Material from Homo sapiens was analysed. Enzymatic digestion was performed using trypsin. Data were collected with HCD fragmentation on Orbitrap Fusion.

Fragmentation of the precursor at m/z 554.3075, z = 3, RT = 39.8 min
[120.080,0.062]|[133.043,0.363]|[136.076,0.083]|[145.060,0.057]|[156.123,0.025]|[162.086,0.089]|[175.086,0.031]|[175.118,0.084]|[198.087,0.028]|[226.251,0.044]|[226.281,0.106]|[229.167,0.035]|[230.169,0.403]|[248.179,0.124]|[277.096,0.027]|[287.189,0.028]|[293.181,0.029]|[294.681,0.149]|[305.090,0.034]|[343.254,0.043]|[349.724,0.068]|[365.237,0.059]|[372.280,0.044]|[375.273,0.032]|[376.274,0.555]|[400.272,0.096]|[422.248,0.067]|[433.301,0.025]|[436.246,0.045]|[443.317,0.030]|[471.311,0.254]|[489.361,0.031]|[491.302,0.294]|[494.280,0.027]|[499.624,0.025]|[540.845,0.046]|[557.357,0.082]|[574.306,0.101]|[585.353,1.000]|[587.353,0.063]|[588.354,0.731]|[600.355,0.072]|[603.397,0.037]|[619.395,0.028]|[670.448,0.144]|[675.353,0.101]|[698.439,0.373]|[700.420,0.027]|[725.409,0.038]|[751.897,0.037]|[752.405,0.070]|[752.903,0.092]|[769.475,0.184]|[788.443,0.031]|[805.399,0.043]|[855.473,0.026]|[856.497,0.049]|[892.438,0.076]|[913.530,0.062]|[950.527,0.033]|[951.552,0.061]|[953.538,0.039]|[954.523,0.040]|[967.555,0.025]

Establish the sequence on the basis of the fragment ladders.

Since the precursor at m/z 554.3075 has charge 3+, its neutral mass is 1659.901 Da.

y-ion ladder, read starting at the C-terminus, from H2O plus a proton (19.018):
y1 376.274: +357.256 = K(+229.16)
y2 491.302: +115.028 = D
y3 588.354: +97.052 = P
y5 805.399: +217.045 = a gap that could be C(+57.02) + G
y6 892.438: +87.039 = S
Whole peptide (MH+) minus the last y ion: 768.47 = a gap of unknown composition

The b series goes from the N-terminus, and its starting value is a proton (1.007):
b1 287.189: +286.182 = G with the terminal +229.16
b2 400.272: +113.083 = L/I
b3 471.311: +71.039 = A
b4 585.353: +114.042 = N
b5 698.439: +113.086 = L/I
b6 769.475: +71.036 = A
b8 913.530: +144.055 = a gap that could be G + S

The complement of y 805.399 lies 57.01 from b 913.530: G
The complement of y 588.354 lies 160.03 from b 913.530: C(+57.02)

The peptide (tmt)-GLANLASGC(cam)PDK(tmt) is the match, with a theoretical mass of 1659.902 Da. Caveat: nothing in these steps tells L from I.

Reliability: 99%
Marked peaks:
y_1 376.274
y_2 491.302
y_3 588.354
y_3^2+ 294.681
y_5 805.399
y_6 892.438
b_1 287.189
b_2 400.272
b_3 471.311
b_4 585.353
b_5 698.439
b_6 769.475
b_8 913.530
a_2 372.280
a_3 443.317
a_4 557.357
internal SG 145.060
internal SGC(cam) 305.090
imm. C(cam) 133.043
cleaved tag 230.169